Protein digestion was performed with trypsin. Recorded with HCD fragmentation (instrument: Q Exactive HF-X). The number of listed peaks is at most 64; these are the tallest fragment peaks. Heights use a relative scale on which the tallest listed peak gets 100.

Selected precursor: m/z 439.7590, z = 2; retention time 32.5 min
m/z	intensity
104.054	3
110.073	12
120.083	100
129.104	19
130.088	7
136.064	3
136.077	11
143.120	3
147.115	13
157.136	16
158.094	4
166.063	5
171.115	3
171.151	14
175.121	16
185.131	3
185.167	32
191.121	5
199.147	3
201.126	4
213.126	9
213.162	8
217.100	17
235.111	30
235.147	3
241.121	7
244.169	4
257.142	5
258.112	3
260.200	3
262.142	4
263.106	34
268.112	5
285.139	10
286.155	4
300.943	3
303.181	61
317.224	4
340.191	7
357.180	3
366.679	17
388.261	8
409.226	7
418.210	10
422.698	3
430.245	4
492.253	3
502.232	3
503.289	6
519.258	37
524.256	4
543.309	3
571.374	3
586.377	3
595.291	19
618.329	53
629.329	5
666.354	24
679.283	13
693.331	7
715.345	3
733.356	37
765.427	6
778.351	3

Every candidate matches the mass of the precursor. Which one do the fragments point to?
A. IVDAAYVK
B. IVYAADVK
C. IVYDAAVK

Option C: IVYDAAVK. Matched ions (b and y): 4 for A, 5 for B and 7 for C.

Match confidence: 99%
Explained peaks: 129.104 y1-18, 130.088 y1-17, 136.077 immonium Y, 147.115 y1, 185.167 a2, 213.162 b2, 317.224 y3, 388.261 y4, 503.289 y5, 666.354 y6, 765.427 y7
Probably mixed in: FDVTDQR (2+), giving 175.121 y1, 263.106 b2, 303.181 y2, 418.210 y3, 519.258 y4, 618.329 y5, 733.356 y6